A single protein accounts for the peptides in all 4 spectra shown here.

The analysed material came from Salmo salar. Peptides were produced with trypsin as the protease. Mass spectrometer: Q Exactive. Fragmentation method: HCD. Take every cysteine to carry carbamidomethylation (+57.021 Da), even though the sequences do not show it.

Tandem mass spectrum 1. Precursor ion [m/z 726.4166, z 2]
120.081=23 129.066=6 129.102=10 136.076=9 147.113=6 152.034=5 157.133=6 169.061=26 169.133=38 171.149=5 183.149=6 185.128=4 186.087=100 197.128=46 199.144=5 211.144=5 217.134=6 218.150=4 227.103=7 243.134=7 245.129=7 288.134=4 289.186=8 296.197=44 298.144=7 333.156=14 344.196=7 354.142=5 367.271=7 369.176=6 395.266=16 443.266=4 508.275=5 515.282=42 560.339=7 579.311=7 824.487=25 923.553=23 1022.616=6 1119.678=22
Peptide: GQFPVVVPLPEAAK
ID confidence: 0.99
Labelled peaks: y1 (147.11) | y2 (218.15) | y3 (289.19) | y5 (515.28) | y8 (824.49) | y9 (923.55) | y10 (1022.62) | y11 (1119.68) | y11²⁺ (560.34) | b2 (186.09) | b3 (333.16) | y1-H2O (129.10) | b2-NH3 (169.06) | internal PV-CO (169.13) | internal VV-CO (171.15) | internal PL-CO (183.15) | internal PV (197.13) | internal VV (199.14) | internal PL (211.14) | internal FP-CO (217.13) | internal PE (227.10) | internal FP (245.13) | internal PVV (296.20) | internal FPV (344.20) | internal PEAA (369.18) | internal PVVV (395.27) | internal FPVV (443.27) | internal PLPEA (508.28) | internal PLPEAA (579.31) | imm F (120.08)

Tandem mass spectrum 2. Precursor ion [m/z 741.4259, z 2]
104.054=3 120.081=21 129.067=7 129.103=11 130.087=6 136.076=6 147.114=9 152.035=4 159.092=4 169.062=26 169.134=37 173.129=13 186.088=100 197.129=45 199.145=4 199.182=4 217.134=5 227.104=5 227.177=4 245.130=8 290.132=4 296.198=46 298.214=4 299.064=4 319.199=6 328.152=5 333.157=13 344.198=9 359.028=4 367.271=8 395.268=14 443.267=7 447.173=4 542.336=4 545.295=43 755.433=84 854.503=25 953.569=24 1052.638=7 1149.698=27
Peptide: GQFPVVVPLPETAK
ID confidence: 0.90
Labelled peaks: y1 (147.11) | y3 (319.20) | y5 (545.30) | y7 (755.43) | y8 (854.50) | y9 (953.57) | y10 (1052.64) | y11 (1149.70) | b2 (186.09) | b3 (333.16) | y1-H2O (129.10) | y1-NH3 (130.09) | b2-NH3 (169.06) | internal PV-CO (169.13) | internal PV (197.13) | internal VV (199.15) | internal FP-CO (217.13) | internal PE (227.10) | internal FP (245.13) | internal PVV (296.20) | internal VVV (298.21) | internal PET (328.15) | internal FPV (344.20) | internal PVVV (395.27) | internal FPVV (443.27) | imm F (120.08)

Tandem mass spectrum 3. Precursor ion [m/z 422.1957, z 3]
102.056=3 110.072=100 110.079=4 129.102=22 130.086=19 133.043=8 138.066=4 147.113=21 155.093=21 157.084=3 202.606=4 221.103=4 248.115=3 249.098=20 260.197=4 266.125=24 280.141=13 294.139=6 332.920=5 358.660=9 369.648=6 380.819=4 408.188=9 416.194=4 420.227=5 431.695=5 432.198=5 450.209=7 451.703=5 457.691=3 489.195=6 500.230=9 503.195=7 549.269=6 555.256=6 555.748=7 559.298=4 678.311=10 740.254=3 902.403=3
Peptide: HQPSHEECIK
ID confidence: 0.99
Labelled peaks: y1 (147.11) | y2 (260.20) | y3 (420.23) | y4 (549.27) | y5 (678.31) | y6²⁺ (408.19) | y7 (902.40) | y7²⁺ (451.70) | y8²⁺ (500.23) | b2 (266.13) | b4 (450.21) | b5²⁺ (294.14) | b6²⁺ (358.66) | b8²⁺ (503.20) | y1-H2O (129.10) | y1-NH3 (130.09) | y9-H2O²⁺ (555.26) | y9-NH3²⁺ (555.75) | b2-H2O (248.12) | b2-NH3 (249.10) | b4-H2O (432.20) | precursor-H2O³⁺ (416.19) | imm E (102.06) | imm H (110.07) | imm C(cam) (133.04)

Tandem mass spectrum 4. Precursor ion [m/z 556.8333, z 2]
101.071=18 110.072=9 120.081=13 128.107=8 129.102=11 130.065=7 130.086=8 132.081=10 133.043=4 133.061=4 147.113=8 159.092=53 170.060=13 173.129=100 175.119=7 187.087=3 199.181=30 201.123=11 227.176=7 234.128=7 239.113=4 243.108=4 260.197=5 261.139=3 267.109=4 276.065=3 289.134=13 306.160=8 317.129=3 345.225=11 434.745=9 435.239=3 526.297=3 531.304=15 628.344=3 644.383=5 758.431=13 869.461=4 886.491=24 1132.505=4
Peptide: LIQNIWGIR
ID confidence: 0.99
Labelled peaks: y1 (175.12) | y3 (345.23) | y4 (531.30) | y5 (644.38) | y6 (758.43) | y7 (886.49) | b2 (227.18) | y7-NH3 (869.46) | y7-NH3²⁺ (435.24) | a2 (199.18) | imm Q (101.07) | imm W (159.09)

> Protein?
Vitronectin (LOC106581031, A0A1S3NSE7).

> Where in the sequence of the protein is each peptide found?
GQFPVVVPLPEAAK (137-150), GQFPVVVPLPETAK (167-180), LIQNIWGIR (280-288), HQPSHEECIK (371-380).

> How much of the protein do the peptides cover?
Out of 680 residues, 47; that is 7%.